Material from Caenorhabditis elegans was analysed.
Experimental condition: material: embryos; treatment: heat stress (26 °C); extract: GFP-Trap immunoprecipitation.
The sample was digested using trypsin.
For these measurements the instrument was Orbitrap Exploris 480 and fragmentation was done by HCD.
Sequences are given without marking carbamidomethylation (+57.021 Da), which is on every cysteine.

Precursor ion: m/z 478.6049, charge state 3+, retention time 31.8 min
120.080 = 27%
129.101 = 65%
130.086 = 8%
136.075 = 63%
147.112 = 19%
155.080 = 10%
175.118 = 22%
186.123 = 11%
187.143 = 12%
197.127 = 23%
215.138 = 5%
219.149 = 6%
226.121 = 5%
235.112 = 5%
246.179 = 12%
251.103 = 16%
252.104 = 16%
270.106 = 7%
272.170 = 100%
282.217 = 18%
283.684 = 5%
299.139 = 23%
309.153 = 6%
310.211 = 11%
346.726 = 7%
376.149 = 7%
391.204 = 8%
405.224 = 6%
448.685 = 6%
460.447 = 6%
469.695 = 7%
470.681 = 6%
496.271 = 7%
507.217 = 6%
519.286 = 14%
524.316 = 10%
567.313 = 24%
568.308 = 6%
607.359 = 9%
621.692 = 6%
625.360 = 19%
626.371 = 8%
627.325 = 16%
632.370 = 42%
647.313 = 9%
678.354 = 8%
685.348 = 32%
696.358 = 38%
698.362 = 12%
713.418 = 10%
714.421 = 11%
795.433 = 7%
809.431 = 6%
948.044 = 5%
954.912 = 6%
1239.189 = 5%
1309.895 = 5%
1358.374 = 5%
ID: GKLPGATIEASYVK (prob. 0.99)
Modifications: none; Mass error: +0.2 ppm; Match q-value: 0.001; Protein match: Adenine phosphoribosyltransferase (aprt-1, P91455); Protein positions: 93-106; Species: Caenorhabditis elegans; Neutral mass: 1432.793 Da; Residues the ladder does not order: G1-K2, P4-A6, S11-Y12
Ion assignments:
y1-H2O	129.10
y1-NH3	130.09
immonium Y	136.08
y1	147.11
b2	186.12
y2	246.18
y7++	405.22
y4	496.27
b6	524.32
y5	567.31
y11++	568.31
b7-H2O	607.36
b7	625.36
y6-H2O	678.35
y6	696.36
y7	809.43